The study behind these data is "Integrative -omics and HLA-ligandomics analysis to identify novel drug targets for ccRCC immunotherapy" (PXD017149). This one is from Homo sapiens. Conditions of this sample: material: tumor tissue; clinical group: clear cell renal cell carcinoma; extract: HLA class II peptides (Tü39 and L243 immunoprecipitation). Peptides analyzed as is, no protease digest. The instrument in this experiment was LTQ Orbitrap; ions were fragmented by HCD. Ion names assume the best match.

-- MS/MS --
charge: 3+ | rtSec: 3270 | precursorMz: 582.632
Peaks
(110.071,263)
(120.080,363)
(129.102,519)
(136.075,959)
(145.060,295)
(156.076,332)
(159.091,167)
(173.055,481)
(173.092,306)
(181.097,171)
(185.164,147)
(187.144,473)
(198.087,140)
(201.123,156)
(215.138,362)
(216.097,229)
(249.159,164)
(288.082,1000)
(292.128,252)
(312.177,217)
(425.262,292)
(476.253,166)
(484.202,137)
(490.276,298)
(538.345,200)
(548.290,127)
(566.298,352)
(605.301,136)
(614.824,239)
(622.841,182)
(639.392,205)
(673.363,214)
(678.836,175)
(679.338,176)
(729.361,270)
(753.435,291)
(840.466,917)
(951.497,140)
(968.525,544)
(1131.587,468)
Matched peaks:
y(1) +H	156.076
y(2) +R	312.177
y(3) +L	425.262
y(4) +I	538.345
y(5) +T	639.392
y(6) +N	753.435
y(7) +S	840.466
y(8) +Q	968.525
y(9) +Y	1131.587
y(9)(2+)	566.298
y(10)(2+) +L	622.841
y(11)(2+) +T	673.363
b(2) +DG	173.055
b(3) +D	288.082
y(8)-NH3	951.497
y(8)-NH3(2+)	476.253
b(5)-H2O	484.202
a(2)	145.060
internal-LT-CO	187.144
internal-QS-H2O	198.087
internal-LT	215.138
internal-QS	216.097
internal-YQ	292.128
immonium H	110.071
immonium Y	136.075
Best match: DGDLTLYQSNTILRH
Certainty: secure, 99%
Also possible: none
Cleavages seen: 13 of 14
Observed mass: 1744.874 Da
Order not shown by the fragments: D1-G2